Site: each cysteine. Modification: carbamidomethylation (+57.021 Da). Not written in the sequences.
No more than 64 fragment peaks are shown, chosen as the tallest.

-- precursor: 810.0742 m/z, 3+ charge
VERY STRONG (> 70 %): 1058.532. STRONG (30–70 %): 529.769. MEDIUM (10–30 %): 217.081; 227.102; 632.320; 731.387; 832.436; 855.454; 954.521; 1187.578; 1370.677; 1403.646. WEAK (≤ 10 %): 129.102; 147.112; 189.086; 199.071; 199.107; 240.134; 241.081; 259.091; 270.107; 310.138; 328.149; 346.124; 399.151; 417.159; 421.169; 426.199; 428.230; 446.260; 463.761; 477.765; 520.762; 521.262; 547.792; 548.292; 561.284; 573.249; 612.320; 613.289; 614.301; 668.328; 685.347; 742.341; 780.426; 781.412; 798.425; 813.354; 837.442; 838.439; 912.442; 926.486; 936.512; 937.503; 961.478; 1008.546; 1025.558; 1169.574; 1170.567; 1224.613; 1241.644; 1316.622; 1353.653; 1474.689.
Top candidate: QKVEEALGVASEEPETVADEAVK (99%)
Theoretical neutral mass: 2427.2017 Da | Error: -0.4 ppm | Explained intensity: 89% | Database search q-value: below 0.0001 | Neutral mass: 2427.201 Da
Fragment ions:
129.102  y1-H2O
147.112  y1
189.086  internal SE-CO
199.071  internal SE-H2O
199.107  internal EP-CO
217.081  internal SE
227.102  internal EP
240.134  b2-NH3
241.081  internal EE-H2O
259.091  internal EE
310.138  internal PET-H2O
328.149  internal PET
346.124  internal SEE
417.159  internal ASEE
428.230  b8^2+
446.260  y4
477.765  b9^2+
520.762  y10-H2O^2+
521.262  y10-NH3^2+
529.769  y10^2+
547.792  b11-H2O^2+
548.292  b11-NH3^2+
561.284  y5
612.320  b12-H2O^2+
632.320  y6
668.328  b6-NH3
685.347  b6
731.387  y7
780.426  b7-H2O
781.412  b7-NH3
798.425  b7
832.436  y8
837.442  b8-H2O
855.454  b8
936.512  b9-H2O
937.503  b9-NH3
954.521  b9
961.478  y9
1025.558  b10
1058.532  y10
1169.574  y11-H2O
1170.567  y11-H2O isotope
1187.578  y11
1224.613  b12-NH3
1241.644  b12
1316.622  y12
1353.653  b13-NH3
1370.677  b13
1403.646  y13
1474.689  y14

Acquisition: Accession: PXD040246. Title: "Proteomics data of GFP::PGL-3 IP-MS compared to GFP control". The analysed material came from Caenorhabditis elegans. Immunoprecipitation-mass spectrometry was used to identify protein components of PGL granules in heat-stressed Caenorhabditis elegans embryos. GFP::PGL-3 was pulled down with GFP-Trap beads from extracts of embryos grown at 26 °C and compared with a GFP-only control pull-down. Embryo extracts incubated with GFP-Trap beads, washed, boiled in SDS buffer, SDS-PAGE and in-gel digestion; nanoLC (C18, 73-min gradient) on Orbitrap Exploris 480 with FAIMS Pro (CV -45/-65), DDA, label-free quantification. Experimental condition: material: embryos; treatment: heat stress (26 °C); extract: GFP-Trap immunoprecipitation. Digestion: trypsin. Instrument used: Orbitrap Exploris 480. Fragmentation used: HCD.